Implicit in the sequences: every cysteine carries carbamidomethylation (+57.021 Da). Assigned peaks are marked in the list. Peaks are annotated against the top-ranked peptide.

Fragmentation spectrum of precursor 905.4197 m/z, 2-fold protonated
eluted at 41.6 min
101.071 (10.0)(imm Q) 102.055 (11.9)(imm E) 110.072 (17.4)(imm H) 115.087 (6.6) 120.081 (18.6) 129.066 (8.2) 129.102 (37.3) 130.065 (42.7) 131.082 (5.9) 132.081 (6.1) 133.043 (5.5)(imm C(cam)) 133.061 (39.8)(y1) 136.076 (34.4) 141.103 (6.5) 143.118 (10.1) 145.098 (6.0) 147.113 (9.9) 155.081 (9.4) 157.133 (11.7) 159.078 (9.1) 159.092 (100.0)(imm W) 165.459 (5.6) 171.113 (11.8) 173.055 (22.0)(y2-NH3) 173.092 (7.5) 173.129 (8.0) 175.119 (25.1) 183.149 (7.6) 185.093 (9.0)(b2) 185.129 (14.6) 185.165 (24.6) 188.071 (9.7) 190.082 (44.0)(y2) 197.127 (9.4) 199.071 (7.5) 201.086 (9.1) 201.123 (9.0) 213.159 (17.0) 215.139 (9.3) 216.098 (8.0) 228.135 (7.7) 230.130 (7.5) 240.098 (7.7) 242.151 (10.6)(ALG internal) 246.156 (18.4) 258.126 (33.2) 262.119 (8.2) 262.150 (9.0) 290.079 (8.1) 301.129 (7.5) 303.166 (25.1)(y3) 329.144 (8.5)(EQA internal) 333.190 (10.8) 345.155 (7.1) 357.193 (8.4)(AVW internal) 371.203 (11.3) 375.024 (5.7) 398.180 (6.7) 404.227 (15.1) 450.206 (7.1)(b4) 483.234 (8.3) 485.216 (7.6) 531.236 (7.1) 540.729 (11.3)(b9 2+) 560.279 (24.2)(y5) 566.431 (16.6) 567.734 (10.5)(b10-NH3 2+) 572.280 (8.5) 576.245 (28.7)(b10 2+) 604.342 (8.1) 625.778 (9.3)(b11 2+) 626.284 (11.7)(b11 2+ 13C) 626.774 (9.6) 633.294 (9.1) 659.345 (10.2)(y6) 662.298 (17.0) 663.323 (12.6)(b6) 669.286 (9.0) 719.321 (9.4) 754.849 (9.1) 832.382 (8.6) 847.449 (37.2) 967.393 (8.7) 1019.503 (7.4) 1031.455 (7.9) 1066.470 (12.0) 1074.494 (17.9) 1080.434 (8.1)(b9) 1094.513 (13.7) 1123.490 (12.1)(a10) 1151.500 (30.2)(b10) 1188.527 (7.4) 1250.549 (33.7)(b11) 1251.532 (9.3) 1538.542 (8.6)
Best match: SPHQNVCEQAVWALGN (near certain, 99%)
Modifications: only the fixed ones | Elemental formula: C77H116N24O25S | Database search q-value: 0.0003 | Measured neutral mass: 1808.825 Da | Termini: one end was not made by the enzyme

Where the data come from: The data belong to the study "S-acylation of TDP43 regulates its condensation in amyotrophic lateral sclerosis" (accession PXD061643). Organism(s): Homo sapiens. Digestion protease: trypsin. Mass spectrometer: Q Exactive. Fragmentation method: HCD.